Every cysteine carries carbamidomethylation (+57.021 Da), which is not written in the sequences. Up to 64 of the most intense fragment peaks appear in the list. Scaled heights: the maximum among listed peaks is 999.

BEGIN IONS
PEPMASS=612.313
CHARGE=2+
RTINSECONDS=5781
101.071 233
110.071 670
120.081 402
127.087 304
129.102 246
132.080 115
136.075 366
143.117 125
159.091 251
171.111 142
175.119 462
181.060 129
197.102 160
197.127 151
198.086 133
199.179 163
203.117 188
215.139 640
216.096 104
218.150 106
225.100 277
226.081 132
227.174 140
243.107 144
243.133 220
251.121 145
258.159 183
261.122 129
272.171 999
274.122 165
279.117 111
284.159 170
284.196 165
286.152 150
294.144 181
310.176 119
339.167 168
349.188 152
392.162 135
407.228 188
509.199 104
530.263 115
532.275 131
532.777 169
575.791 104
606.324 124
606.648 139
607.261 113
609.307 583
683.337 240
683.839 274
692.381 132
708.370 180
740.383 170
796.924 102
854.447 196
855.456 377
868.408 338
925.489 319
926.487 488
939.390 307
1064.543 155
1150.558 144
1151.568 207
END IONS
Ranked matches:
1) EIICVPYMAK [0.50]
2) ELICVPYMAK [0.50]
Ions assigned (top candidate): 129.102 is y1-H2O | 136.075 is imm Y | 215.139 is a2 | 218.150 is y2 | 243.133 is b2 | 349.188 is y3 | 609.307 is y5 | 708.370 is y6 | 868.408 is y7

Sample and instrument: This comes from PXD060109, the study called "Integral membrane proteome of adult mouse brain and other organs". The sample originates from Mus musculus. Conditions of this sample: genotype: wild type; material: forebrain; extract: integral membrane fraction (carbonate-extracted); time: adult. The digest was prepared with trypsin.